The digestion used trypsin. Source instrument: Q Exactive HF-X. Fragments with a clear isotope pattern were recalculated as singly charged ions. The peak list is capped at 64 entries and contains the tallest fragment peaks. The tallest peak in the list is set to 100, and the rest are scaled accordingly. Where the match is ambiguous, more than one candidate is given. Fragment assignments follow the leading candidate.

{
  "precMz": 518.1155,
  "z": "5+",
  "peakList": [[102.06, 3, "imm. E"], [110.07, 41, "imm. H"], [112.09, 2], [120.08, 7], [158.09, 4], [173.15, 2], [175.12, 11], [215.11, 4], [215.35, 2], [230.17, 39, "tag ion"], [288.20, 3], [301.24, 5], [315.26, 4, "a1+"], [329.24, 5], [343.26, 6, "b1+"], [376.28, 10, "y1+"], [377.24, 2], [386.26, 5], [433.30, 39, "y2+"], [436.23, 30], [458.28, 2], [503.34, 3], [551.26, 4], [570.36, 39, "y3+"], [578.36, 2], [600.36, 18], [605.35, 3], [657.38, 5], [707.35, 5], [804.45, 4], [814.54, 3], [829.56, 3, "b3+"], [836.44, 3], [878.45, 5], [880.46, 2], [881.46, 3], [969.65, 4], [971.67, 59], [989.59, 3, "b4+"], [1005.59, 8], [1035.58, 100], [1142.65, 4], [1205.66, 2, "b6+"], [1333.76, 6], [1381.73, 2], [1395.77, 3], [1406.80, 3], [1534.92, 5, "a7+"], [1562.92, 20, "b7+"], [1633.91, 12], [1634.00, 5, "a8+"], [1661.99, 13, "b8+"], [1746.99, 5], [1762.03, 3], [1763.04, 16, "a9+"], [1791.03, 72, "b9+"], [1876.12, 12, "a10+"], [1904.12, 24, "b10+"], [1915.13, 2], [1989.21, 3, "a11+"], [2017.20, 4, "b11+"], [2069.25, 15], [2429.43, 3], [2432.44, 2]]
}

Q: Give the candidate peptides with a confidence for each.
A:
1. [TMT6plex]-IK[TMT6plex]EC[Carbamidomethyl]SEK[TMT6plex]VELIHGK[TMT6plex], probability 0.99

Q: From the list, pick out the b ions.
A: b1, b3, b4, b6, b7, b8, b9, b10 and b11.